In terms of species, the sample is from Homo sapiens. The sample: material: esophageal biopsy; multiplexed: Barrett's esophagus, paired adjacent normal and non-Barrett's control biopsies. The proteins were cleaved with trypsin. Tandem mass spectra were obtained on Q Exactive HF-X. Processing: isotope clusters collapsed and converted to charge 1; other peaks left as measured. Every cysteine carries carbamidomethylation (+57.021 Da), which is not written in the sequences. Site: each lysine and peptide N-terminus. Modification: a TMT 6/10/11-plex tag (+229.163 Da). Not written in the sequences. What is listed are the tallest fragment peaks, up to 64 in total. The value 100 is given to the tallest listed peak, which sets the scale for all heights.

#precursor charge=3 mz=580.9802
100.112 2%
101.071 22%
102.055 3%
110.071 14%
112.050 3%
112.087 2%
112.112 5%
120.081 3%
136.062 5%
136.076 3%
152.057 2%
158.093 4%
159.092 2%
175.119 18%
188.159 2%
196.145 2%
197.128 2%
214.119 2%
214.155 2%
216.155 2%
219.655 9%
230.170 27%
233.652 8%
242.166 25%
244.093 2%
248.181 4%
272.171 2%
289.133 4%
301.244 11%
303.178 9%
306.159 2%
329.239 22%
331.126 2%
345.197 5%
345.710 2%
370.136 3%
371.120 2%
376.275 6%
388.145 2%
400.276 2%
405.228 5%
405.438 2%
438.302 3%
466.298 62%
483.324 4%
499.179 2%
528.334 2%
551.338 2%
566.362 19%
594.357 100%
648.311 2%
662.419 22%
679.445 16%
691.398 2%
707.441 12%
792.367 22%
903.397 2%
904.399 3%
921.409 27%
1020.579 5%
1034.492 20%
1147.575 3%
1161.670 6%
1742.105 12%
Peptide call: VHQILEGSNEVMR - very high
Chemical formula: C71[13C]4H126N21[15N]O23S | Error: -0.2 ppm | Explained intensity: 73% | Cleavages seen: 10 of 12 | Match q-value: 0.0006 | Measured neutral mass: 1739.919 Da | Order taken from the database: G7-S8, N9-E10
Interpreted peaks: immonium Q 101.071, immonium E 102.055, immonium H 110.071, immonium R-NH3 112.087, y(1)-NH3 158.093, y(1) 175.119, cleaved tag 230.170, b(2)^2 233.652, int NE 244.093, y(2)-NH3 289.133, a(1) 301.244, y(2) 306.159, b(1) 329.239, int SNE 331.126, b(4)-NH3^2 345.710, int EGSN 388.145, y(3) 405.228, a(2) 438.302, b(2) 466.298, a(3) 566.362, b(3) 594.357, y(5) 648.311, a(4) 679.445, b(4) 707.441, y(7) 792.367, y(8)-H2O 903.397, y(8) 921.409, y(9) 1034.492, y(10) 1147.575